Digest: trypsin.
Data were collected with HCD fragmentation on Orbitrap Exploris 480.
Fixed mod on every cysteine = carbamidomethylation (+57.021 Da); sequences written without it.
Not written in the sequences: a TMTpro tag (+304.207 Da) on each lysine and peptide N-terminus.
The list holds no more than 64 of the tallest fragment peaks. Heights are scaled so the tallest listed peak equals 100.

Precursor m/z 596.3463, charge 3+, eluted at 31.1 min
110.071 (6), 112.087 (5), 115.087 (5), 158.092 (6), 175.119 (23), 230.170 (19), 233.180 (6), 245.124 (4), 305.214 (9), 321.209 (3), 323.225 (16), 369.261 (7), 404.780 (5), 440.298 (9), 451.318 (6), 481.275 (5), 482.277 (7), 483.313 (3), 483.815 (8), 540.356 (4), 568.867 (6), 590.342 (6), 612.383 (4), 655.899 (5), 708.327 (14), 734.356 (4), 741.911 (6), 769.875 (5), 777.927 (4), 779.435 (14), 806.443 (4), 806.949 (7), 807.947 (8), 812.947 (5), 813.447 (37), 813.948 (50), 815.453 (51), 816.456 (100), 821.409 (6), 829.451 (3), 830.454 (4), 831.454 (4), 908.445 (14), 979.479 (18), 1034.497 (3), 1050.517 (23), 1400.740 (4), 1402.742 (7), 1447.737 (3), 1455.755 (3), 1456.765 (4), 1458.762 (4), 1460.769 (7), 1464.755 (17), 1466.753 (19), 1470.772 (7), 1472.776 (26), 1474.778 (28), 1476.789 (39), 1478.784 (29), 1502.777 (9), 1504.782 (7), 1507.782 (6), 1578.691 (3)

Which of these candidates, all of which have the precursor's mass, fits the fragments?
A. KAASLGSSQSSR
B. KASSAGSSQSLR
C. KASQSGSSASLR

The answer is A. Looking at matched b and y ions, we get 14 for A, 6 for B and 6 for C.

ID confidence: firm, 99%
What each peak is: immonium R-NH3 = 112.087, y_1-NH3 = 158.092, y_1 = 175.119, y_2-NH3 = 245.124, cleaved tag = 305.214, b_1++ = 369.261, b_2++ = 404.780, b_3++ = 440.298, b_4++ = 483.815, b_5++ = 540.356, b_6++ = 568.867, p-H2O+++ = 590.342, b_7++ = 612.383, b_8++ = 655.899, y_7 = 708.327, y_8 = 821.409, y_9 = 908.445, y_10 = 979.479, y_11 = 1050.517